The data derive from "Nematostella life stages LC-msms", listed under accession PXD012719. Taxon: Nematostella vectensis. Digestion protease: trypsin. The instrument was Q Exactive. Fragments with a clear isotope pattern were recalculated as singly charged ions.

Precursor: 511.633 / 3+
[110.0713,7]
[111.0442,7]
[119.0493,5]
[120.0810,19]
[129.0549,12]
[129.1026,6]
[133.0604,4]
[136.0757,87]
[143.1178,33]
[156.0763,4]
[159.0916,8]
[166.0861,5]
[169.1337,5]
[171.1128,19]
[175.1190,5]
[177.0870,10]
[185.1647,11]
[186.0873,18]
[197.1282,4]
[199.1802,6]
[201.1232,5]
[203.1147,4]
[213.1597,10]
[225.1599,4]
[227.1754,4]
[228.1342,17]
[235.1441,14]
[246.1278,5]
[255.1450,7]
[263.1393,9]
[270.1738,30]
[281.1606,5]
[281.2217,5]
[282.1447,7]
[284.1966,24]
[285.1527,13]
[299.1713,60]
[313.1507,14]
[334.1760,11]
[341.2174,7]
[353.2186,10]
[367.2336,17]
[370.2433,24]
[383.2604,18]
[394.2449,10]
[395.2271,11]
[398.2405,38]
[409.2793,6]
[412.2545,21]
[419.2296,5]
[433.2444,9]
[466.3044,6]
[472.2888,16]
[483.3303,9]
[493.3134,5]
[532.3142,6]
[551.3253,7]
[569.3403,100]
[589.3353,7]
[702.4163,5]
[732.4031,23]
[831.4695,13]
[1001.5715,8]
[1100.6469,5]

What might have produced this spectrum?
GIYVVGIVYPTVPR (very strong, 99%)

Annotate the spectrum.
136.0757 imm. Y; 143.1178 a2; 169.1337 int. VP-CO; 171.1128 b2; 175.1190 y1; 185.1647 int. IV-CO; 197.1282 int. VP; 201.1232 int. TV; 213.1597 int. IV; 228.1342 y4-NH3++; 235.1441 int. YV-CO; 255.1450 y2-NH3; 263.1393 int. YV; 334.1760 b3; 395.2271 int. PTVP; 419.2296 int. YVVG; 433.2444 b4; 472.2888 y4; 532.3142 b5; 551.3253 y5-H2O; 569.3403 y5; 589.3353 b6; 702.4163 b7; 732.4031 y6; 831.4695 y7; 1001.5715 y9; 1100.6469 y10

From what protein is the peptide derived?
Aminotransferase class I/classII large domain-containing protein (NEMVEDRAFT_v1g113623, A7SCT4), residues 363 to 376.

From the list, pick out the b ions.
b2, b3, b4, b5, b6 and b7.

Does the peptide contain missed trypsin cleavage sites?
No missed cleavages.